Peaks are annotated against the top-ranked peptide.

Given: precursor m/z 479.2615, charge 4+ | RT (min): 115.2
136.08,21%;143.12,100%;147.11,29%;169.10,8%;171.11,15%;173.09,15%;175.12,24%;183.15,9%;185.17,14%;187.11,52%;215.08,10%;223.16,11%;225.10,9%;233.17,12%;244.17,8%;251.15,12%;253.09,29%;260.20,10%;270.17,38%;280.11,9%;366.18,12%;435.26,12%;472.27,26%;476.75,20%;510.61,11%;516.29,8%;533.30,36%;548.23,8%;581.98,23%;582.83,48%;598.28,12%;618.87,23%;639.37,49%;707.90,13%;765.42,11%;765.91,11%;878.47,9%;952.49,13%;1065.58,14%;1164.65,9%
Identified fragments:
175.12 y1
516.29 y4
952.49 y7
476.75 y7++
1065.58 y8
533.30 y8++
1164.65 y9
582.83 y9++
639.37 y10++
707.90 y11++
472.27 y11+++
765.42 y12++
510.61 y12+++
581.98 y14+++
171.11 b2
143.12 a2
223.16 internal HL-CO
225.10 internal DH-CO
251.15 internal HL
253.09 internal DH
765.91 y12++ isotope
Plausible peptides:
1) GLDVDHLVIEH(cam)INVQR 0.65
2) GLDVDHLVIE(cam)HINVQR 0.05
3) none of these 0.30
Measured neutral mass: 1913.017 Da

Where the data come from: Species in the dataset: Caenorhabditis elegans and Homo sapiens. The sample was digested using trypsin. MS/MS on Q Exactive HF, fragmentation by HCD.